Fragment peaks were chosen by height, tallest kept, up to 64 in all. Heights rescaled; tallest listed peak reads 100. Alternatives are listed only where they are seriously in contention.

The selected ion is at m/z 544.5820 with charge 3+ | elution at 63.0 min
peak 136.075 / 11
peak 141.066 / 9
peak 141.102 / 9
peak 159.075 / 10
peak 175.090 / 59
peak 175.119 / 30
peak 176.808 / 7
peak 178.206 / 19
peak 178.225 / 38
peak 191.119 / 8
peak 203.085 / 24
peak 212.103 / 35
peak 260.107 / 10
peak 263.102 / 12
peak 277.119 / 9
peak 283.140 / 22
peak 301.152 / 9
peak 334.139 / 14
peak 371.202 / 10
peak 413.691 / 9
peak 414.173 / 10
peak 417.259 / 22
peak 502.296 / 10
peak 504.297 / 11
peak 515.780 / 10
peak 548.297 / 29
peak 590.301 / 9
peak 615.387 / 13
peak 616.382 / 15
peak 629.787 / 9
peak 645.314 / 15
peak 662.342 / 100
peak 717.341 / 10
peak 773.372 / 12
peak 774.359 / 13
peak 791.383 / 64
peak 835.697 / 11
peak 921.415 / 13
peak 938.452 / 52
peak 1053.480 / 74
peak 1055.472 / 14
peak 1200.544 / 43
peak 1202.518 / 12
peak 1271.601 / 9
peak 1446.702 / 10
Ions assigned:
* 175.119 = y1 +R
* 417.259 = y2 +K[+114.0429]
* 548.297 = y3 +M
* 662.342 = y4 +N
* 791.383 = y5 +E
* 938.452 = y6 +F
* 1053.480 = y7 +D
* 1200.544 = y8 +F
* 1271.601 = y9 +A
* 203.085 = b2 +MA
* 260.107 = b3 +G
* 645.314 = y4-NH3
* 773.372 = y5-H2O
* 774.359 = y5-NH3
* 921.415 = y6-NH3
* 175.090 = a2
* 141.066 = internal-GT-H2O
* 159.075 = internal-GT
* 263.102 = internal-FD
* 277.119 = internal-FE
* 301.152 = internal-AGTA
* 334.139 = internal-AFD
Likeliest peptide: MAGTAFDFENMK[+114.0429]R
Estimated confidence: 99%
Next best: none close
Error: +0.6 ppm
Share of listed intensity explained: 67%
From protein: Rab GDP dissociation inhibitor alpha (GDI1, P31150)
Species: Homo sapiens
Measured neutral mass: 1630.724 Da
Stretches of unproven order: M1-A2

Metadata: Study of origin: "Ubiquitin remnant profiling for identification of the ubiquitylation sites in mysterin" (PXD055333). The sample was prepared from Homo sapiens. Experimental condition: strain: HEK293T; material: cells; genotype: mysterin RING finger mutant (H4014N) overexpression; extract: K-ε-GG ubiquitin remnant peptide enrichment. The protease here was trypsin. Acquisition details: instrument Orbitrap Fusion Lumos, fragmentation HCD.